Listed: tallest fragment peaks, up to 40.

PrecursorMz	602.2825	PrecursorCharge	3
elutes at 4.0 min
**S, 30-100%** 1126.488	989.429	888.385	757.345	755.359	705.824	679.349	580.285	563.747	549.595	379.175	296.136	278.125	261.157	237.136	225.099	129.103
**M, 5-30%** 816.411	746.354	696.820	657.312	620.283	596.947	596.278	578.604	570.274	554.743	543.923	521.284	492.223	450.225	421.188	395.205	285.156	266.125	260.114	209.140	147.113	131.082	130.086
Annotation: 147.113 -> y1, 261.157 -> y2, 131.082 -> y2++, 421.188 -> y3, 492.223 -> y4, 620.283 -> y5, 757.345 -> y6, 379.175 -> y6++, 888.385 -> y7, 989.429 -> y8, 1126.488 -> y9, 563.747 -> y9++, 705.824 -> y12++, 755.359 -> y13++, 549.595 -> y14+++, 578.604 -> y15+++, 296.136 -> b3, 395.205 -> b4, 580.285 -> b6, 679.349 -> b7, 816.411 -> b8, 657.312 -> b12++, 129.103 -> y1-H2O, 130.086 -> y1-NH3, 554.743 -> y9-H2O++, 696.820 -> y12-H2O++, 746.354 -> y13-H2O++, 278.125 -> b3-H2O, 450.225 -> b9-H2O++, 596.278 -> parent-H2O+++, 209.140 -> HV-CO internal, 225.099 -> SH internal, 237.136 -> HV internal, 266.125 -> HQ internal, 285.156 -> VNA internal
Proposed sequence: ASHVNAVHTMHQAC(+57.02)NK
Est. probability: 0.99
Next best: nothing close
PTMs: carbamidomethylation on C14
Chemical formula: C73H117N27O23S2
Share of listed intensity explained: 92%
Bond coverage: 14 of 15
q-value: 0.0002
Neutral mass: 1803.826 Da

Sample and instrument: Protease used: trypsin. The spectra were recorded on Q Exactive HF.